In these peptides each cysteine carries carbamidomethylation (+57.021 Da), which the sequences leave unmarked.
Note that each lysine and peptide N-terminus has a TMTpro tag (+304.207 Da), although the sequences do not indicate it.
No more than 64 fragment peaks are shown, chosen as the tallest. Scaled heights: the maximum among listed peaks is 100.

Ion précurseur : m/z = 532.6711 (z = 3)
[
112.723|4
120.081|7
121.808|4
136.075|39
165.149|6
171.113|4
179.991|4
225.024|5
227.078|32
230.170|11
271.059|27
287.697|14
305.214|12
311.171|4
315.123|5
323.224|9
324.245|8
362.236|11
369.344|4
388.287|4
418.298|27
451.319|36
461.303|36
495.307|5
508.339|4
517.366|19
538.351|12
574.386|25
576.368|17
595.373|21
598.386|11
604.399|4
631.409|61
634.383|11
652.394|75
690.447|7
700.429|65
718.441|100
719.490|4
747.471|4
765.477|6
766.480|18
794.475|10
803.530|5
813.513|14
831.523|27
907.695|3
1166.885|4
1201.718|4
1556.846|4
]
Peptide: GVLGSLLGGSK (confidence 50%); alternatively GVLGSILGGSK (confidence 50%)
Peaks accounted for, taking the likeliest candidate: 718.441 [b_5] | 652.394 [y_4] | 700.429 [b_5-H2O] | 631.409 [b_4] | 461.303 [b_2] | 451.319 [y_1] | 831.523 [b_6] | 574.386 [b_3] | 595.373 [y_3] | 813.513 [b_6-H2O] | 305.214 [tag ion] | 538.351 [y_2] | 362.236 [b_1] | 634.383 [y_4-H2O] | 690.447 [a_5] | 765.477 [y_5] | 803.530 [a_6] | 171.113 [int LG] | 747.471 [y_5-H2O]

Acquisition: The proteins underwent trypsin digestion. Which instrument? Orbitrap Exploris 480. Note that fragments of known charge are reported as if singly charged.